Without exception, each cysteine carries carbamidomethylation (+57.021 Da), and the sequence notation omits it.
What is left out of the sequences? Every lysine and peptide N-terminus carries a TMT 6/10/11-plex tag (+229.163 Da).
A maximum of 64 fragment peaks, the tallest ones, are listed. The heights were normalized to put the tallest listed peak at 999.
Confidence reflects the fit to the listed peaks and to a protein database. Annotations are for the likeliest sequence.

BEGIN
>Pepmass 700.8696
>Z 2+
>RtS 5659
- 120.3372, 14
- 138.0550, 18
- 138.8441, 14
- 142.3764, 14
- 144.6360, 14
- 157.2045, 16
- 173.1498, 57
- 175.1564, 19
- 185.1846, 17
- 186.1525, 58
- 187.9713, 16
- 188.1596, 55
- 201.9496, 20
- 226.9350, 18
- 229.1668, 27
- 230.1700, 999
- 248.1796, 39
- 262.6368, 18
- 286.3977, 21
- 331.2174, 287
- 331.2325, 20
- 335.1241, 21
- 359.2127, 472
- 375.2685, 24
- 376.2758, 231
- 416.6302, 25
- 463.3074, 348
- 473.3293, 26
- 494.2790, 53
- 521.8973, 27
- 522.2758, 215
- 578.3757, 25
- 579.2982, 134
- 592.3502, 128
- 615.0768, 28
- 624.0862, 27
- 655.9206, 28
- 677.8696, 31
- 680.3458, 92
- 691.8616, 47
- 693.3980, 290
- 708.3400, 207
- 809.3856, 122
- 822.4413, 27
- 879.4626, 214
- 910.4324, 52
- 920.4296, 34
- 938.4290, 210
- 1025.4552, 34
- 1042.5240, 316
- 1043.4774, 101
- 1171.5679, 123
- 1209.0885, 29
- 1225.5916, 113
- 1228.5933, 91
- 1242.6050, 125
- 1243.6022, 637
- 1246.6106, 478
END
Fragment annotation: y(1) +K (376.2758); y(2) +S (463.3074); y(3) +E (592.3502); y(4) +T (693.3980); y(5) +E (822.4413); y(6) +G (879.4626); y(7) +Y (1042.5240); b(1) +E (359.2127); b(2) +Y (522.2758); b(3) +G (579.2982); b(4) +E (708.3400); b(5) +T (809.3856); b(6) +E (938.4290); b(7) +S (1025.4552); a(1) (331.2174); a(2) (494.2790); a(4) (680.3458); a(6) (910.4324); precursor-H2O++ (691.8616); tag ion (230.1700)
Proposed peptides:
- EYGETESK 99%
PTMs: only the fixed ones
Formula: C55[13C]8H99N11[15N]2O22
Precursor error: +0.7 ppm
Intensity explained: 65%
Source protein: Supervillin (SVIL, O95425)
Species: Homo sapiens
Measured neutral mass: 1399.725 Da
Order not fixed by the main ion series: none

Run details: Sample organism: Homo sapiens. Conditions of this sample: material: lung tissue; clinical group: never-smoker lung adenocarcinoma without EGFR or ALK alteration; extract: tryptic peptides, high-pH reversed-phase fraction, global proteome; fraction: 11. Proteins were cut into peptides with trypsin. How were the spectra acquired? On Q Exactive, using HCD.